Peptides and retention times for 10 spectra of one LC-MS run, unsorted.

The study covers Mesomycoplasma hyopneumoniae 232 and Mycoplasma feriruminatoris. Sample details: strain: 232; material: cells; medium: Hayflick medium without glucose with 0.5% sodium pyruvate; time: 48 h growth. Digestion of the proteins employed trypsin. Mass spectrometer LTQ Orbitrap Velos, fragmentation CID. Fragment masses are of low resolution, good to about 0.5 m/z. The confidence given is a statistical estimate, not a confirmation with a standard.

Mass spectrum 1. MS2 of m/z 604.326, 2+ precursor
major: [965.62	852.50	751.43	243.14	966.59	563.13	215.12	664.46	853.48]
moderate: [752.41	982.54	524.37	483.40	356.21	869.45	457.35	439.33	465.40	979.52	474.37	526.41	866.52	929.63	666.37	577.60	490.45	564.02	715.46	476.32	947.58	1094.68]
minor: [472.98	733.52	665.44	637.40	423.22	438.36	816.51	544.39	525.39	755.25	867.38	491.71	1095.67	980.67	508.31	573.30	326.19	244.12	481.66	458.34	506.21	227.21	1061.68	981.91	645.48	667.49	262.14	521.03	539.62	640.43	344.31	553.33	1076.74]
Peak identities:
ion	m/z
y2	262.14
y4	476.32
y6	664.46
y7	751.43
y8	852.50
y9	965.62
y9++	483.40
y10	1094.68
b2	243.14
b3	356.21
b4	457.35
b5	544.39
b6	645.48
b10	1061.68
y7-H2O	733.52
y9-H2O	947.58
y9-H2O++	474.37
b4-H2O	439.33
b5-H2O	526.41
a2	215.12
y6 isotope	665.44
y7 isotope	752.41
y8 isotope	853.48
y9 isotope	966.59
y10 isotope	1095.67
Plausible peptides:
1. LEITSTSTLDK, probability 99%
RT: 50.6 min

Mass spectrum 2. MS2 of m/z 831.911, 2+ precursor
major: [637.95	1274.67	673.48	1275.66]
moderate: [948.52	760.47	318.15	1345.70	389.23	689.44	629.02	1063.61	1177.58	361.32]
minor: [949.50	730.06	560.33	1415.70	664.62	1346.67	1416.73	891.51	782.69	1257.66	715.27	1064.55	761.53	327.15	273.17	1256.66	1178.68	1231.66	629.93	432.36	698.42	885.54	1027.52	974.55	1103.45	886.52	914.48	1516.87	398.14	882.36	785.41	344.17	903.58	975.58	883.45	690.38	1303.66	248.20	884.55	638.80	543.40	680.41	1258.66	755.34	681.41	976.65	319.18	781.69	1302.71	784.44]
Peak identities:
ion	m/z
y2	248.20
y3	361.32
y4	432.36
y5	560.33
y6	689.44
y7	760.47
y8	891.51
y9	948.52
y10	1063.61
y11	1177.58
y12	1274.67
y12++	637.95
y13	1345.70
y13++	673.48
y14++	730.06
b3	318.15
b4	389.23
b7	715.27
b14	1415.70
y12-H2O	1256.66
y12-NH3	1257.66
y12-H2O++	629.02
y6 isotope	690.38
y7 isotope	761.53
y9 isotope	949.50
y10 isotope	1064.55
y11 isotope	1178.68
y12-NH3 isotope	1258.66
y12 isotope	1275.66
y13 isotope	1346.67
b14 isotope	1416.73
Plausible peptides:
1. GFLAPNDGMAEQAITK, probability 99%
RT: 70.2 min

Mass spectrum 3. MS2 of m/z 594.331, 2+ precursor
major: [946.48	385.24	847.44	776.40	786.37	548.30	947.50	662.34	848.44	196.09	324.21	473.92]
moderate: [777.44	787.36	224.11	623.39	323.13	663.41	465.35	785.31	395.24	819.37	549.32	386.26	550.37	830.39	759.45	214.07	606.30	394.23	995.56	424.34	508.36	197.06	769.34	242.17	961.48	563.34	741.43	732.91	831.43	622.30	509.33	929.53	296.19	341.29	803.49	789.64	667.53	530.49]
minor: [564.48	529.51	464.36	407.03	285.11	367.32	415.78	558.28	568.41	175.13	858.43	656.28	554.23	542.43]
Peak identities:
ion	m/z
y1	175.13
y3	385.24
y4	548.30
y5	662.34
y6	776.40
y7	847.44
y7++	424.34
y8	946.48
y8++	473.92
b2	242.17
b3	341.29
b7	803.49
y3-H2O	367.32
y6-NH3	759.45
y7-NH3	830.39
y8-NH3	929.53
b2-H2O	224.11
b3-H2O	323.13
b3-NH3	324.21
b4-H2O	394.23
b4-NH3	395.24
b5-H2O	508.36
b6-H2O	622.30
b6-NH3	623.39
b7-H2O	785.31
b7-NH3	786.37
b9-H2O	995.56
a2	214.07
y3 isotope	386.26
y4 isotope	549.32
y5 isotope	663.41
y6 isotope	777.44
b7-NH3 isotope	787.36
y7-NH3 isotope	831.43
y7 isotope	848.44
y8 isotope	947.50
Plausible peptides:
1. QIVANNYPIR, probability 99%
RT: 49.8 min

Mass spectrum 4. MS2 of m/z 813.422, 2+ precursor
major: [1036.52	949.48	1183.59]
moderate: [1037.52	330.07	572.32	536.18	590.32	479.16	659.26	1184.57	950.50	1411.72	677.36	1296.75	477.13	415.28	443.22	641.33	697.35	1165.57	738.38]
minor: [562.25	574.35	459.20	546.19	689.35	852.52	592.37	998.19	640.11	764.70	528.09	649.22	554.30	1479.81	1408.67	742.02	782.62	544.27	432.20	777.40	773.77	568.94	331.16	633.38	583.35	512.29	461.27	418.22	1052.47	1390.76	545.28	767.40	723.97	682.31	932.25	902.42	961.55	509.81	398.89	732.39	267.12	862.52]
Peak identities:
ion	m/z
y6	574.35
y7	689.35
y8	852.52
y9	949.48
y10	1036.52
y11	1183.59
y11++	592.37
y12	1296.75
y13	1411.72
b3	330.07
b4	443.22
b5	590.32
b6	677.36
b9	1052.47
b13	1408.67
b14	1479.81
y11-H2O	1165.57
b5-H2O	572.32
b6-H2O	659.26
b13-H2O	1390.76
a4	415.28
a5	562.25
y9 isotope	950.50
y10 isotope	1037.52
y11 isotope	1184.57
Plausible peptides:
1. TLDIFSPYDGSVLAK, probability 99%
RT: 93.9 min

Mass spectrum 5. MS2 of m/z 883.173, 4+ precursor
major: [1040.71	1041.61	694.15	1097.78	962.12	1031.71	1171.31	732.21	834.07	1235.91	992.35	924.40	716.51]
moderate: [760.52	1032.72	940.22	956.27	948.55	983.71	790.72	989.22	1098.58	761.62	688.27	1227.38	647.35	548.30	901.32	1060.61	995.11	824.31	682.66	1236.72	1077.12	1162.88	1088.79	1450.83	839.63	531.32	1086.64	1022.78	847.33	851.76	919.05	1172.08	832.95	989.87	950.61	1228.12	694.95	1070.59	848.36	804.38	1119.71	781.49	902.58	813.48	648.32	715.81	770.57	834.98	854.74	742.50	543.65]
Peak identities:
ion	m/z
y4	531.32
y6	716.51
y8	901.32
y10	1086.64
y16++	834.07
y18++	948.55
y19++	992.35
y20++	1040.71
y20+++	694.15
y21++	1097.78
y21+++	732.21
y22++	1171.31
y23++	1235.91
y23+++	824.31
y26+++	924.40
y27+++	962.12
y28+++	995.11
b5	548.30
b6	647.35
b7	760.52
b8	847.33
b10	1060.61
b13	1450.83
y20-H2O++	1031.71
b7-H2O	742.50
b6 isotope	648.32
Plausible peptides:
1. FATDIVISNVEFNPSQTSGGHNQGQGQGQDLQR, probability 99%
RT: 77.5 min

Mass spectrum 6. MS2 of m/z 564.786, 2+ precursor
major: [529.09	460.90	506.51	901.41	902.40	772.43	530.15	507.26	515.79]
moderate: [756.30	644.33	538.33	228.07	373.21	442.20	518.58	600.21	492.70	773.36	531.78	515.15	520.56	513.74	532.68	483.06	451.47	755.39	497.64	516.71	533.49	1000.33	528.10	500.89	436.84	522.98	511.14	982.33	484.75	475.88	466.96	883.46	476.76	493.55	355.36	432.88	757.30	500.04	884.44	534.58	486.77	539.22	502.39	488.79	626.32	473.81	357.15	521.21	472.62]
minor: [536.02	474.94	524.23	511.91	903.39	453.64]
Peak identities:
ion	m/z
y3	373.21
y4	529.09
y5	644.33
y6	772.43
y7	901.41
y7++	451.47
y8++	515.15
b2	228.07
b3	357.15
b5	600.21
b6	756.30
b8	982.33
y5-H2O	626.32
y7-H2O	883.46
y8-H2O++	506.51
y4 isotope	530.15
b6 isotope	757.30
y6 isotope	773.36
y7 isotope	902.40
Plausible peptides:
1. VQEQDRPEK, probability 99%
RT: 10.6 min

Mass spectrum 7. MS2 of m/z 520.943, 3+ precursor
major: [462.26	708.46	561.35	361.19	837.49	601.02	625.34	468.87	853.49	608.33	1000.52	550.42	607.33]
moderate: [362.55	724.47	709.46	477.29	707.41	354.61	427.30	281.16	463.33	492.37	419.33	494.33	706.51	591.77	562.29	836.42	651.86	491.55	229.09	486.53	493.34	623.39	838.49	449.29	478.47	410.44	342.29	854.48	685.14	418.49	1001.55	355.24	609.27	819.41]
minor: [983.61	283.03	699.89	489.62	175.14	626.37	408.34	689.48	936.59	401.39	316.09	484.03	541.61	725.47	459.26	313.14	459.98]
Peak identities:
ion	m/z
y1	175.14
y2	361.19
y3	462.26
y4	561.35
y4++	281.16
y5	708.46
y6	837.49
y6++	419.33
y7	936.59
y7++	468.87
y10++	623.39
y11++	651.86
b4	316.09
b7	625.34
b8	724.47
b8++	362.55
b9	853.49
b9++	427.30
b10	1000.52
b11++	550.42
b12++	601.02
y6-H2O	819.41
b6-H2O	494.33
b7-H2O	607.33
b7-NH3	608.33
b8-H2O	706.51
b8-NH3	707.41
b9-NH3	836.42
b12-H2O++	591.77
y3 isotope	463.33
y4 isotope	562.29
b7-NH3 isotope	609.27
b7 isotope	626.37
y5 isotope	709.46
b8 isotope	725.47
y6 isotope	838.49
b9 isotope	854.48
b10 isotope	1001.55
Plausible peptides:
1. SGNGPVLVEFVTWR, probability 99%
RT: 98.3 min

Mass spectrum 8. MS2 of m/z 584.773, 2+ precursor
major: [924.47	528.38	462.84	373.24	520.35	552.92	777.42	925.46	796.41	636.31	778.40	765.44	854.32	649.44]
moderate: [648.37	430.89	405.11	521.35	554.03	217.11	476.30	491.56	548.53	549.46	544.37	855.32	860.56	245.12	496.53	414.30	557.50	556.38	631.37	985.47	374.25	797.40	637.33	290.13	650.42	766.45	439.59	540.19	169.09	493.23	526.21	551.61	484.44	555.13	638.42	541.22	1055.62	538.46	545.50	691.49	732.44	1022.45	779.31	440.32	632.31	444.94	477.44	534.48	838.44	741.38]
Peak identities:
ion	m/z
y3	373.24
y4	520.35
y5	648.37
y6	777.42
y7	924.47
y7++	462.84
y8	1055.62
y8++	528.38
b2	245.12
b5	649.44
b6	796.41
b8	1022.45
a2	217.11
a4	493.23
y5-NH3 or b5-H2O	631.37
b5 isotope	650.42
b6 isotope	797.40
y7 isotope	925.46
Plausible peptides:
1. LMM(ox)EQFPEK, probability 99%
RT: 48.6 min

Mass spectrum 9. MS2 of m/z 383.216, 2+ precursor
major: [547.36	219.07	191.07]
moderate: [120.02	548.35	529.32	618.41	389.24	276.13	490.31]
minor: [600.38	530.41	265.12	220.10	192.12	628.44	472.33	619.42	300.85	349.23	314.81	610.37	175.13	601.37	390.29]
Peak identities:
ion	m/z
y1	175.13
y3	389.24
y5	547.36
y6	618.41
b2	219.07
y5-H2O	529.32
y5-H2O++	265.12
y6-H2O	600.38
a2	191.07
y3 isotope	390.29
y5-H2O isotope	530.41
y5 isotope	548.35
y6 isotope	619.42
Plausible peptides:
1. FAGTITR, probability 99%
RT: 32.4 min

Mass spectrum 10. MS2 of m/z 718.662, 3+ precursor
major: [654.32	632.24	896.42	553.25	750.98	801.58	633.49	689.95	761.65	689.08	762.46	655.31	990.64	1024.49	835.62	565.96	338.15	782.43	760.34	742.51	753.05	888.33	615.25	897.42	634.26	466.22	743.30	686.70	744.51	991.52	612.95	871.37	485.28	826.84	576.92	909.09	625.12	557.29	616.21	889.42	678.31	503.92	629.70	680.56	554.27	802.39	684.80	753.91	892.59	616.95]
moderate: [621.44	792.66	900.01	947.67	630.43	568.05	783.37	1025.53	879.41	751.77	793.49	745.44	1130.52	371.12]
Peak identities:
ion	m/z
y2	338.15
y3	466.22
y4	553.25
y5	654.32
y6	782.43
y7	896.42
y8	1024.49
y9++	576.92
y12++	761.65
y13++	835.62
y14++	892.59
b3	371.12
b4	485.28
b5	632.24
b6	760.34
b7	888.33
b9	1130.52
b9++	565.96
b10++	629.70
b11++	686.70
b12++	750.98
b13++	801.58
b15++	909.09
b16++	990.64
y7-NH3	879.41
y8-H2O++	503.92
b5-NH3	615.25
b7-NH3	871.37
b15-H2O++	900.01
y4 isotope	554.27
y5 isotope	655.31
y6 isotope	783.37
b7 isotope	889.42
y7 isotope	897.42
y8 isotope	1025.53
Plausible peptides:
1. NQQNFQQNQQNQTSQYR, probability 99%
RT: 34.3 min